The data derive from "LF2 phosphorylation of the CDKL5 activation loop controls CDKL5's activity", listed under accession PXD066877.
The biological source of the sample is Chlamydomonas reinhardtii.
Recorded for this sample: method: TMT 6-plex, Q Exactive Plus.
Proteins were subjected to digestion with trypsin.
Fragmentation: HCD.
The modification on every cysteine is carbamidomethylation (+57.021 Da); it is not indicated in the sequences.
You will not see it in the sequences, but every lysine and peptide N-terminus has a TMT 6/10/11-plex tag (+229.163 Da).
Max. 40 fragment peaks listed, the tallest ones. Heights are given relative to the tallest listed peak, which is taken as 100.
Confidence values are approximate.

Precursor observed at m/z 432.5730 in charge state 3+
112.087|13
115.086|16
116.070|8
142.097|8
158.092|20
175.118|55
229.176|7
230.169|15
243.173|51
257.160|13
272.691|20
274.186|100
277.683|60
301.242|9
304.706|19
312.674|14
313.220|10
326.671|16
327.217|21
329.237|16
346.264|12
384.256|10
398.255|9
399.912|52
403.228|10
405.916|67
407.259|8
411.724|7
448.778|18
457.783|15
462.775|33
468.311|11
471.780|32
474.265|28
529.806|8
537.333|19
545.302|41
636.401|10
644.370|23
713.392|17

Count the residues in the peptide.
9 amino acid residues.

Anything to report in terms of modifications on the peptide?
Yes, specifically phosphorylation on S3.

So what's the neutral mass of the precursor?
That works out to 1294.697 Da: (m/z − 1.00728) × 3.

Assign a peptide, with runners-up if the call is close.
VRS[+79.9663]VAAEVR
Assignment confidence: 99%

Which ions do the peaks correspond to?
Imm-R-NH3 112.087 | y1-NH3 158.092 | y1 175.118 | whole tag 230.169 | b2(2+) 243.173 | y2-NH3 257.160 | y2 274.186 | b3-H3PO4(2+) 277.683 | a1 301.242 | b3(2+) 326.671 | b4-H3PO4(2+) 327.217 | b1 329.237 | b6-H3PO4(2+) 398.255 | precursor-H3PO4(3+) 399.912 | y3 403.228 | b5(2+) 411.724 | b7-H3PO4(2+) 462.775 | b2-NH3 468.311 | y4 474.265 | y5 545.302 | y6 644.370 | y7-H3PO4 713.392

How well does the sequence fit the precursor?
Referenced to the computed m/z of 432.5727, the error is +0.8 ppm.

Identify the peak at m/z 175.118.
At m/z 175.118: y1, corresponding to the last residue (R), charge 1+.

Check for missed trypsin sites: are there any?
1 found, after R2.